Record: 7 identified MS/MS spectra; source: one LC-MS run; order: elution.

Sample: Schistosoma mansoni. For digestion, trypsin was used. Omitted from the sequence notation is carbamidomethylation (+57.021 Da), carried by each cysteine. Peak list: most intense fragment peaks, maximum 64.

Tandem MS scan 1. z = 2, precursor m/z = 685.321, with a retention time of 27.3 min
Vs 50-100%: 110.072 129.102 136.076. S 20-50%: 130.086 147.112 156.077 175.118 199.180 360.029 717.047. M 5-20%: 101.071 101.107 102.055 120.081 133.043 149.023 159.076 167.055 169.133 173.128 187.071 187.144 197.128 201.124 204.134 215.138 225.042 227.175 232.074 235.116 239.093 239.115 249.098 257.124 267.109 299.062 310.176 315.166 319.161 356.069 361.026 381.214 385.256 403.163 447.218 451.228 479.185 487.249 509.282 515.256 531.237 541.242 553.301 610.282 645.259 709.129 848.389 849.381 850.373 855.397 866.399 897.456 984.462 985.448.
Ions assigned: y1 147.112; y2 310.176; y3 381.214; y4 541.242; y7 855.397; b3 315.166; y1-H2O 129.102; y1-NH3 130.086; a1 101.107; Imm-E 102.055; Imm-C(cam) 133.043; Imm-Y 136.076
Best hit: KDAAENSLCAYK
How sure: confident
Monoisotopic mass: 1368.6344 Da
Stretches of unproven order: K1-A3, A4-E5, N6-L8

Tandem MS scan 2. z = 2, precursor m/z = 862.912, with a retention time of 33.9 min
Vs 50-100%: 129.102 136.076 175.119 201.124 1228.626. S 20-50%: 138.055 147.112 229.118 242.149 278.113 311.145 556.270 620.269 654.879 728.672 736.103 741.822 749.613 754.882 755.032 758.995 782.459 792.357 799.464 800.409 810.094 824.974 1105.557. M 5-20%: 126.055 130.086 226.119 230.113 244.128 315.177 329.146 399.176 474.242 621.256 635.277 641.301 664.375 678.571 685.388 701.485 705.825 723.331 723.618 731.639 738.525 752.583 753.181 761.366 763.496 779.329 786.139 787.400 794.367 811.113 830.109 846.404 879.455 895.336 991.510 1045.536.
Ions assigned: y1 147.112; y5 620.269; b2 229.118; b5 635.277; b9 1105.557; y1-H2O 129.102; y1-NH3 130.086; y2-NH3 244.128; y5-CH4SO 556.270; a2 201.124; Imm-Y 136.076
Best hit: DIYNEVKKDPDM(ox)NK
How sure: probable
Monoisotopic mass: 1723.8087 Da
Stretches of unproven order: D1-I2, Y3-E5, V6-D9, P10-N13

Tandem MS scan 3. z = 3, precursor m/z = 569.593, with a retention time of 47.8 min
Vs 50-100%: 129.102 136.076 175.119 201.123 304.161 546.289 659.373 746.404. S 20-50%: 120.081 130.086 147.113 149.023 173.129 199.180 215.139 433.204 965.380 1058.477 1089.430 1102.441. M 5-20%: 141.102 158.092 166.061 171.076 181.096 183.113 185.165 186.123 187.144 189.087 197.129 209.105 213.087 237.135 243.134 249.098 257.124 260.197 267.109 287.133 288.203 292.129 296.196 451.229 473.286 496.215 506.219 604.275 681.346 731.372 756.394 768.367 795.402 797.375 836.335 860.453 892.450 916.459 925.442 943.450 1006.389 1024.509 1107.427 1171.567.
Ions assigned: y1 175.119; y2 304.161; y4 506.219; y7 836.335; y8 965.380; y9 1102.441; b2 292.129; y1-NH3 158.092; y2-NH3 287.133; Imm-Y 136.076
Best hit: YQLSIHETNDSDER
How sure: confident
Monoisotopic mass: 1705.7544 Da
Stretches of unproven order: Y1-Q2, L3-I5, T8-D10, S11-D12

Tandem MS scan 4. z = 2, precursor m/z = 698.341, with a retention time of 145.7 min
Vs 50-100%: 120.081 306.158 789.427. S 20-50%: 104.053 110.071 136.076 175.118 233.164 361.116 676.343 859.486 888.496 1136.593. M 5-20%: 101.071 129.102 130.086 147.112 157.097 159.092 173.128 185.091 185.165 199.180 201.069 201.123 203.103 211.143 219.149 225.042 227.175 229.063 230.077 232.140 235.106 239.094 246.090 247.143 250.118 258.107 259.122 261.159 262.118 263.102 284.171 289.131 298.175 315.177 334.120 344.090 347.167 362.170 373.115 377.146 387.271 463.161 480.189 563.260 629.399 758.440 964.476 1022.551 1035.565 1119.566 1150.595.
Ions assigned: y1 175.118; y2 306.158; y5 563.260; y6 676.343; y7 789.427; y8 888.496; y9 1035.565; y10 1150.595; b2 246.090; b3 361.116; y2-NH3 289.131; b2-NH3 229.063; b3-NH3 344.090; internal-LL-CO 199.180; internal-FV-CO 219.149; internal-LL 227.175; internal-ND 230.077; internal-DF-CO 235.106; internal-FV 247.143; internal-AAD 258.107; internal-DF 263.102; internal-DFV 362.170; internal-NDF 377.146; Imm-M 104.053; Imm-F 120.081
Best hit: MNDFVLLAADMR
How sure: confident
Monoisotopic mass: 1394.6686 Da
Stretches of unproven order: M1-N2, A8-D10
Probably mixed in: LFNYTELEVLR, charge 2, m/z 698.88; its peaks: b2 261.159; y3 387.271; y5 629.399; y6 758.440; y7 859.486; y8 1022.551; y9 1136.593

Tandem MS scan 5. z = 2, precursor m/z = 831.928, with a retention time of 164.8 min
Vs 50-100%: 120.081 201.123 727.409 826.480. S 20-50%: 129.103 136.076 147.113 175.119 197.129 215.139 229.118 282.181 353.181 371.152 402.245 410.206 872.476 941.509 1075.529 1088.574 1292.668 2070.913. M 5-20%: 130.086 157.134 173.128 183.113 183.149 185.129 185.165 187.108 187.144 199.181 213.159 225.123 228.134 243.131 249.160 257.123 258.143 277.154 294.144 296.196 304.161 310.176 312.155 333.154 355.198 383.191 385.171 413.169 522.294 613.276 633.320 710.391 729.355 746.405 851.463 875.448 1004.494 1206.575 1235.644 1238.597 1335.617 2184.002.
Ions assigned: y1 175.119; y3 402.245; y6 727.409; y7 826.480; y8 941.509; y9 1088.574; y10 1235.644; y11 1292.668; b2 243.131; y6-NH3 710.391; b2-H2O 225.123; b3-H2O 353.181; b4-H2O 410.206; a2 215.139; internal-DVP 312.155; internal-QGF 333.154; Imm-F 120.081
Best hit: EIQGFFDVPIDNLR
How sure: confident
Monoisotopic mass: 1661.8413 Da
Stretches of unproven order: E1-I2, P9-D11, N12-L13

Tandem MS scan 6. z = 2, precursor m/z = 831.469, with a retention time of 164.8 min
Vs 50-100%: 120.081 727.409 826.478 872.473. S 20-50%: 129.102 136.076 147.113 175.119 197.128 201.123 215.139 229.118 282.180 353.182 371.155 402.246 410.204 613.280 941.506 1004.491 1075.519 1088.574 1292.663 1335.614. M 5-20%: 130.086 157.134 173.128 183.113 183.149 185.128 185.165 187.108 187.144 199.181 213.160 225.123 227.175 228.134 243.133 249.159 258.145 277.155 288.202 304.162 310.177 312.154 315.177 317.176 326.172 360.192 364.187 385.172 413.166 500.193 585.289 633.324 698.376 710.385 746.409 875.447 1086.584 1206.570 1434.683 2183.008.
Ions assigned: y1 147.113; y8 872.473; y10 1086.584; b2 187.108; y1-H2O 129.102; y1-NH3 130.086; b3-H2O 282.180; Imm-Y 136.076
Best hit: VSLYLTIPTGDELLK
How sure: probable
Monoisotopic mass: 1660.9287 Da
Stretches of unproven order: V1-S2, L3-L5, T6-I7, P8-L14
Probably mixed in: EIQGFFDVPIDNLR, charge 2, m/z 831.93; its peaks: y1 175.119; b2 243.133; y2 288.202; y3 402.246; y6 727.409; y7 826.478; y8 941.506; y9 1088.574; y11 1292.663

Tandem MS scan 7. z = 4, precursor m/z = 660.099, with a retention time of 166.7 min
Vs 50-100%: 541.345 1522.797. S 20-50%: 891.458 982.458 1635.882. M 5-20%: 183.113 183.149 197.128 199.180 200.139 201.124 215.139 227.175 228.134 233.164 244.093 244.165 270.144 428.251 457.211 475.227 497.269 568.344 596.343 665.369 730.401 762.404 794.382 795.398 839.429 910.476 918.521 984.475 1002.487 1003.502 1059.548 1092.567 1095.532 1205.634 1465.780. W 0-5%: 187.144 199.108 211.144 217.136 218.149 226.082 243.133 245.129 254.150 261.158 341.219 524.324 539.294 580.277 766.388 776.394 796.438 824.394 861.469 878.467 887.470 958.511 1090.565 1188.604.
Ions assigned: y5 541.345; y10 1205.634; y12 1465.780; y13 1522.797; y14 1635.882; b5 497.269; b6 596.343; b8 839.429; b9 1002.487; y5-NH3 524.324; y8-NH3 958.511; y9-NH3 1059.548; y10-NH3 1188.604; y15-NH3^2 891.458; b9-H2O 984.475; a6 568.344; internal-PL-CO 183.149; internal-PV 197.128; internal-PL 211.144; internal-IE-CO 215.139; internal-EN-H2O 226.082; internal-FI-CO 233.164; internal-IE 243.133; internal-EN 244.093; internal-GPV 254.150; internal-FI 261.158
Best hit: DKGPVVENYIGFIETYRDPLGVR
How sure: probable
Monoisotopic mass: 2636.3599 Da
Stretches of unproven order: D1-V5, E7-N8, F12-I13, E14-D18, P19-R23